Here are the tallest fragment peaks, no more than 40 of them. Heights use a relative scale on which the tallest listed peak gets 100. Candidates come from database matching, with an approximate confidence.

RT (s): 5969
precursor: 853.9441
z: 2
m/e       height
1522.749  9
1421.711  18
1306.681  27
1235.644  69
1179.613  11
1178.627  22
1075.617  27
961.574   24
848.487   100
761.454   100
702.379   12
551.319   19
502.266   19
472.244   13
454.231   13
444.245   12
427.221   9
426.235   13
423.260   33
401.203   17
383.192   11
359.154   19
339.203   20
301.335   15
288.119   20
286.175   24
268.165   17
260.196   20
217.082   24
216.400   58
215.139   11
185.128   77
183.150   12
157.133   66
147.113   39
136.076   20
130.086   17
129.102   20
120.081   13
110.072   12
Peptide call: ALTDAGCNLSPLQYIK
Match confidence: high
Modified residues: none
Calculated mass: 1705.8709 Da
Error: +1.6 ppm
Share of listed intensity explained: 85%
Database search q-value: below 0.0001
From protein: Sec1 family domain-containing protein 1 (Scfd1, Q8BRF7)
Protein positions: 476-491
Protein's organism: Mus musculus
Neutral mass: 1705.874 Da
Residues whose order the peaks leave open: A1-L2, P11-L12
Fragment ions: 147.113 [y1+], 260.196 [y2+], 423.260 [y3+], 551.319 [y4+], 761.454 [y6+], 848.487 [y7+], 961.574 [y8+], 1075.617 [y9+], 1178.627 [y10+], 1235.644 [y11+], 1306.681 [y12+], 1421.711 [y13+], 1522.749 [y14+], 185.128 [b2+], 286.175 [b3+], 401.203 [b4+], 472.244 [b5+], 129.102 [y1-H2O+], 130.086 [y1-NH3+], 268.165 [b3-H2O+], 383.192 [b4-H2O+], 454.231 [b5-H2O+], 157.133 [a2+], 444.245 [a5+], 215.139 [int LT], 217.082 [int TD], 288.119 [int TDA], 339.203 [int PLQ], 426.235 [int SPLQ], 502.266 [int PLQY], 136.076 [Y immonium]

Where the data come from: Taxonomy: Mus musculus. Proteolytic enzyme: trypsin. The fragmentation method was HCD, and the measurements were made on Q Exactive HF.